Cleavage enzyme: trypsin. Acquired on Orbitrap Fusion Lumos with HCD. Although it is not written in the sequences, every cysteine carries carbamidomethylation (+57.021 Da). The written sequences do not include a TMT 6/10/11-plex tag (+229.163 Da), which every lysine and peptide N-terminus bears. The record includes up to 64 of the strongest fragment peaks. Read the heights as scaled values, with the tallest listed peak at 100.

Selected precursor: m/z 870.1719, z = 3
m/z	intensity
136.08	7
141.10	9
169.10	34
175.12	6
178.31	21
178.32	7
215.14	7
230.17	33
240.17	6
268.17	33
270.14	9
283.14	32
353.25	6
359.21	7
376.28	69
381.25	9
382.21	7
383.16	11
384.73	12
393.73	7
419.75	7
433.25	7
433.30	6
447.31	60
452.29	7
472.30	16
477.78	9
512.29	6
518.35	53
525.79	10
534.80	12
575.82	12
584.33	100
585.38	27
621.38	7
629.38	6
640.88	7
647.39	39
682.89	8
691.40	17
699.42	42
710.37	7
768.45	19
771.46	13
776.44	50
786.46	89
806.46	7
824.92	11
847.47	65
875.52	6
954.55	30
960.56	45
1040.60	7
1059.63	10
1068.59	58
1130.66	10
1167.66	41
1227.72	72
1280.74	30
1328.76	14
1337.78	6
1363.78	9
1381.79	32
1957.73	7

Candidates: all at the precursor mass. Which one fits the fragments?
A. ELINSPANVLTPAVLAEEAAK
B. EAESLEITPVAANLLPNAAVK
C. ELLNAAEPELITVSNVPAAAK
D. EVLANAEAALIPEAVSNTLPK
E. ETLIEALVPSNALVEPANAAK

A, which is ELINSPANVLTPAVLAEEAAK. How many b and y ions does each candidate match? 21 for A, 2 for B, 8 for C, 3 for D and 4 for E.

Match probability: 0.99
What each peak is:
- 376.28: y1
- 447.31: y2
- 518.35: y3
- 647.39: y4
- 776.44: y5
- 847.47: y6
- 960.56: y7
- 1059.63: y8
- 1130.66: y9
- 1227.72: y10
- 1328.76: y11
- 359.21: b1
- 472.30: b2
- 585.38: b3
- 699.42: b4
- 786.46: b5
- 954.55: b7
- 1068.59: b8
- 1167.66: b9
- 1280.74: b10
- 1381.79: b11
- 629.38: y4-H2O
- 768.45: b5-H2O
- 1363.78: b11-H2O
- 1040.60: a8
- 141.10: internal PA-CO
- 169.10: internal PA
- 215.14: internal LT
- 268.17: internal PAV
- 270.14: internal TPA
- 283.14: internal PAN
- 381.25: internal PAVL
- 382.21: internal PANV
- 452.29: internal PAVLA
- 230.17: whole tag